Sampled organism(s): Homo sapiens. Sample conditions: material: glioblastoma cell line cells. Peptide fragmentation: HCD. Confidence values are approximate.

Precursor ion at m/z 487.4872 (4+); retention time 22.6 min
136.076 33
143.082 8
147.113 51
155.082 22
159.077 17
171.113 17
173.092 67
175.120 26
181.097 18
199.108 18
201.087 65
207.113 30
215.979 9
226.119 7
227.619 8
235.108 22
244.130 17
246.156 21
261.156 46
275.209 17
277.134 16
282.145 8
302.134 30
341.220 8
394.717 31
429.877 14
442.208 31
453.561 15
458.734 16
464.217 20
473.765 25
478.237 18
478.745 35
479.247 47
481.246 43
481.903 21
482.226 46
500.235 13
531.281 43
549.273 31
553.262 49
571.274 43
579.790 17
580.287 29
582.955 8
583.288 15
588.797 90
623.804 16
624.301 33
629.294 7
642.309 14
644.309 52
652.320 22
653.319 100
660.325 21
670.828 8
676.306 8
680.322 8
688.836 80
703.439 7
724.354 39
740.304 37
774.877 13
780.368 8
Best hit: AETPTAAEDDNEGDKKKK 0.99
Elemental formula: C79H131N23O34
Calculated mass: 1945.9229 Da
Bond coverage: 12 of 17
Neutral mass: 1945.920 Da
Annotated peaks: int AA at 143.082; y1 at 147.113; int TP-CO at 171.113; a2 at 173.092; int TP-H2O at 181.097; int TP at 199.108; b2 at 201.087; int DK at 244.130; y2 at 275.209; b3 at 302.134; y8 2+ at 473.765; b5-H2O at 482.226; b5 at 500.235; y9 2+ at 531.281; y15 3+ at 549.273; b6-H2O at 553.262; b6 at 571.274; y10-H2O 2+ at 579.790; y10-NH3 2+ at 580.287; y16 3+ at 582.955; y16 3+ M+1 at 583.288; y10 2+ at 588.797; b7-H2O at 624.301; b7 at 642.309; y11-H2O 2+ at 644.309; y11 2+ at 653.319; y12-NH3 2+ at 680.322; y12 2+ at 688.836; y6 at 703.439; y13 2+ at 724.354; y14 2+ at 774.877